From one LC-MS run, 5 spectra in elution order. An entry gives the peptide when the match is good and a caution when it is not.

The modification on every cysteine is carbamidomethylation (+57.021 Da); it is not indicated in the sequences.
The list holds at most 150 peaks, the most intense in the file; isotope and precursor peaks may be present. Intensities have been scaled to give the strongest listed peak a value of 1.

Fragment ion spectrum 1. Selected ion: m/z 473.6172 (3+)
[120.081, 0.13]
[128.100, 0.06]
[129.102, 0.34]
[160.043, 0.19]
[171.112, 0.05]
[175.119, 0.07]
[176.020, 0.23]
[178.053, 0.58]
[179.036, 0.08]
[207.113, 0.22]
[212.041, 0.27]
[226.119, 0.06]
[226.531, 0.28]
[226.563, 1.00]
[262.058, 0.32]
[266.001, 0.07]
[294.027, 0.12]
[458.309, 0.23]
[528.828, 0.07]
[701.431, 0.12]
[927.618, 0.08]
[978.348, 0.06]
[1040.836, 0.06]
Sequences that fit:
1) SFKELLDKGILR (prob. 0.90)
Calculated monoisotopic mass: 1417.8293 Da; Explained intensity: 18%; Bonds covered: 4 of 11
What each peak is: 458.309 y(4), 207.113 a(2), 120.081 F immonium, 701.431 y(6), 175.119 y(1), 528.828 y(9)++

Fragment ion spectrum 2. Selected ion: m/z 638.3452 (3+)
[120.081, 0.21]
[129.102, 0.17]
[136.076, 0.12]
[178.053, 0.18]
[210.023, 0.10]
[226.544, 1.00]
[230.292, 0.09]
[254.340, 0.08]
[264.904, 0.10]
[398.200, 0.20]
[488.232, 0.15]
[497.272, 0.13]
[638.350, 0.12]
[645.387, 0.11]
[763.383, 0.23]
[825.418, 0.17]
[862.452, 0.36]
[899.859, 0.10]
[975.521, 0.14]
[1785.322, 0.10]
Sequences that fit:
1) SPNVVVNDIIVSEATVEK (prob. 0.90)
Calculated monoisotopic mass: 1912.0153 Da; Explained intensity: 39%; Bonds covered: 6 of 17
What each peak is: 862.452 y(8), 763.383 y(7), 398.200 b(4), 129.102 y(1)-H2O, 825.418 b(8), 975.521 y(9), 497.272 b(5), 638.350 parent+++

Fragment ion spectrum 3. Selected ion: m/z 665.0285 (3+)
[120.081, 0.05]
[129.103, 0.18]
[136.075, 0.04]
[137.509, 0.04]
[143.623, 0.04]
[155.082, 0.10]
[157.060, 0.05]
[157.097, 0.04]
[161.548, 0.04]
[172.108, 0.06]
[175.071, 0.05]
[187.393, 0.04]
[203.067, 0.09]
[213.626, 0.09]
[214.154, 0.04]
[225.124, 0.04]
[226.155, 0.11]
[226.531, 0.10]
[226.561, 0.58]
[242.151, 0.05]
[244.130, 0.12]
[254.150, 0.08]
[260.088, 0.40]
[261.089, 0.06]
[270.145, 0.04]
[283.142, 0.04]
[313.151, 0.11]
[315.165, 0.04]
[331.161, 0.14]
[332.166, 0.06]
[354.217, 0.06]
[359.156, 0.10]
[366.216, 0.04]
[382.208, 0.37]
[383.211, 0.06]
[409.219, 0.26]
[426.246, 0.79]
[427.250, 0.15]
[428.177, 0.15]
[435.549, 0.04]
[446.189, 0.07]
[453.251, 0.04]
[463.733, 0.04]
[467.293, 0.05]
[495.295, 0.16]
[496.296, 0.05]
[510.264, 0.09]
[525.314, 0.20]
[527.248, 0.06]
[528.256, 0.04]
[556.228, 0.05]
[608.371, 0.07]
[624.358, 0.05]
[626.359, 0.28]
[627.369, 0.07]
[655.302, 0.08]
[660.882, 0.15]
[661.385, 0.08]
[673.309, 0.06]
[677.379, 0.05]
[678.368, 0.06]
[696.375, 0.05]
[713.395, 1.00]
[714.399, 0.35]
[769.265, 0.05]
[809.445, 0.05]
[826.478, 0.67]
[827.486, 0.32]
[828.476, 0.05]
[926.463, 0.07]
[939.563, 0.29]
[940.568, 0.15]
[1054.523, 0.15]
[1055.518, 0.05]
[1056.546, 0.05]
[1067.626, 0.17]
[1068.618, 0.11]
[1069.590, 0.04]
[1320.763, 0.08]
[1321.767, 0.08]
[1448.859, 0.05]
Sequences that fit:
1) SDGVSVGAPGVQILSTVPGPR (prob. 0.99)
Calculated monoisotopic mass: 1992.0640 Da; Explained intensity: 77%; Bonds covered: 12 of 20
What each peak is: 713.395 y(7), 426.246 y(4), 826.478 y(8), 260.088 b(3), 382.208 internal-PGVQ, 714.399 y(7) M+1, 827.486 y(8) M+1, 939.563 y(9), 626.359 y(6), 409.219 y(4)-NH3, 525.314 y(5), 129.103 internal-GV-CO, 1067.626 y(10), 495.295 internal-PGVQI, 428.177 b(5)-H2O, 1054.523 b(12), 940.568 y(9) M+1, 427.250 y(4) M+1, 660.882 y(13)++, 331.161 a(4), 244.130 internal-GVS, 155.082 internal-PG, 359.156 b(4), 213.626 y(4)++, 203.067 b(2), 661.385 y(13)++ M+1, 1320.763 y(13), 254.150 internal-PGV, 1321.767 y(13) M+1, 655.302 b(8)-H2O, 446.189 b(5), 926.463 b(11), 383.211 internal-PGVQ M+1, 261.089 b(3) M+1, 332.166 a(4) M+1, 673.309 b(8), 527.248 b(6)-H2O, 696.375 y(7)-NH3, 1055.518 b(12) M+1, 496.296 internal-PGVQI M+1, 809.445 y(8)-NH3, 175.071 a(2), 242.151 internal-QI, 214.154 internal-QI-CO, 315.165 internal-SVGA, 157.097 internal-GV, 283.142 internal-GAPG

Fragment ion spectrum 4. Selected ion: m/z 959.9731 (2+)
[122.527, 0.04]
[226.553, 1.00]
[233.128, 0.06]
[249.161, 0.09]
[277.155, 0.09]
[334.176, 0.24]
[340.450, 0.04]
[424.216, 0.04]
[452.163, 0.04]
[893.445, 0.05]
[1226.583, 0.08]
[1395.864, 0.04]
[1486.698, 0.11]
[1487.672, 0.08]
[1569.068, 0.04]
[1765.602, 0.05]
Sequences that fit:
1) IYGVPYAFDGPALMYNK (prob. 0.45)
2) LYGVPYAFDGPALMYNK (prob. 0.45)
The I/L forms fit the peaks equally well.
What each peak is, assuming the first: 334.176 b(3), 1486.698 y(13), 249.161 a(2), 277.155 b(2), 1226.583 y(11), 893.445 y(8), 424.216 y(3)

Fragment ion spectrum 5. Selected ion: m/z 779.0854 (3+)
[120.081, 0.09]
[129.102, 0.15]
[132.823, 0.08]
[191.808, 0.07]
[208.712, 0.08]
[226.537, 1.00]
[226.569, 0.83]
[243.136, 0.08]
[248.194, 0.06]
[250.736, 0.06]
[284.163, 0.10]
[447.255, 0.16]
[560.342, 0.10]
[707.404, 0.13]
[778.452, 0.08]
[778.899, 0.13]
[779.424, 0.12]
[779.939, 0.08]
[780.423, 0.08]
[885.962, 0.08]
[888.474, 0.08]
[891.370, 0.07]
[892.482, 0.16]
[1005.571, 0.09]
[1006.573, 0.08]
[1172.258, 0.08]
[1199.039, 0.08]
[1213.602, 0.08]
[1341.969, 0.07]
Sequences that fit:
1) TSLEVIEKEDSVLNAFISVNK (prob. 0.90)
Calculated monoisotopic mass: 2334.2319 Da; Explained intensity: 28%; Bonds covered: 5 of 20
What each peak is: 447.255 y(4), 892.482 y(8), 129.102 y(1)-H2O, 707.404 y(6), 284.163 b(3)-H2O, 560.342 y(5), 120.081 F immonium, 1005.571 y(9), 1213.602 b(11)-H2O, 1006.573 y(9) M+1, 888.474 b(16)++

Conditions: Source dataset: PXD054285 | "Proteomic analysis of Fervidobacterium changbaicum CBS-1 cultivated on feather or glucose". Biological source: Fervidobacterium changbaicum. Sample details: strain: CBS-1; genome: CP026721. Digestion was done with trypsin. Instrument of acquisition: Orbitrap Exploris 480.